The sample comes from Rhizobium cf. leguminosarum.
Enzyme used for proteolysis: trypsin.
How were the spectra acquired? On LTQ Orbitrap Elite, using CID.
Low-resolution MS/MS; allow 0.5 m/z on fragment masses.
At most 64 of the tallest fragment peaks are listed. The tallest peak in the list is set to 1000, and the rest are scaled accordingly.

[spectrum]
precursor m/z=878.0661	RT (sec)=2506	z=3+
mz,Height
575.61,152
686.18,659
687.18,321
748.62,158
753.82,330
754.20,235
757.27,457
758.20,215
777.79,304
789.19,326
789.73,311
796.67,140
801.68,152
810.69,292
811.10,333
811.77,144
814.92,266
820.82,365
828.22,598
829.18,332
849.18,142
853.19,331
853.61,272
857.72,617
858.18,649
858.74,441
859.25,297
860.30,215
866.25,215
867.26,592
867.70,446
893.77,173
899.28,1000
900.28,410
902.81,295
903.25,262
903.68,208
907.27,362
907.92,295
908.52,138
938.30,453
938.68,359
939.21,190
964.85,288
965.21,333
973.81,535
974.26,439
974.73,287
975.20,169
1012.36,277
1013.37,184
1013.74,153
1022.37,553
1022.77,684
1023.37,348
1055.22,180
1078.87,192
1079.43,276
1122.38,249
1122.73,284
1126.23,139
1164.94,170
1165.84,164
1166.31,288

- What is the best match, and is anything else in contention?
  1) GDESSLDDVHAGNADHLAAAPVGEER | near certain, 99%

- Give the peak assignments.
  [(686.18, "y6"), (687.18, "y6 iso1"), (753.82, "y15 2+"), (757.27, "y7"), (758.20, "y7 iso1"), (777.79, "y23 3+"), (789.19, "y16 2+"), (811.10, "b16 2+"), (820.82, "y24 3+"), (828.22, "y8"), (829.18, "y8 iso1"), (857.72, "y17 2+"), (867.26, "b17 2+"), (899.28, "y9"), (900.28, "y9 iso1"), (902.81, "b18 2+"), (907.27, "y18 2+"), (938.30, "b19 2+"), (964.85, "y19 2+ or b20-H2O 2+"), (973.81, "b20 2+"), (1012.36, "y10"), (1013.37, "y10 iso1"), (1022.37, "y20 2+ or b21 2+"), (1055.22, "b10"), (1078.87, "y21 2+"), (1122.73, "y22 2+"), (1126.23, "b11"), (1164.94, "b24 2+")]

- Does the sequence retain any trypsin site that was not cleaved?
  No site was missed.

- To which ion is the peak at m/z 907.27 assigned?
  The peak at m/z 907.27 belongs to y18 2+, i.e. the last 18 residues (VHAGNADHLAAAPVGEER), charge 2+.

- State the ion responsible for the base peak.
  The ion observed at m/z 899.28 is y9. It represents the last 9 residues (AAAPVGEER), charge 1+.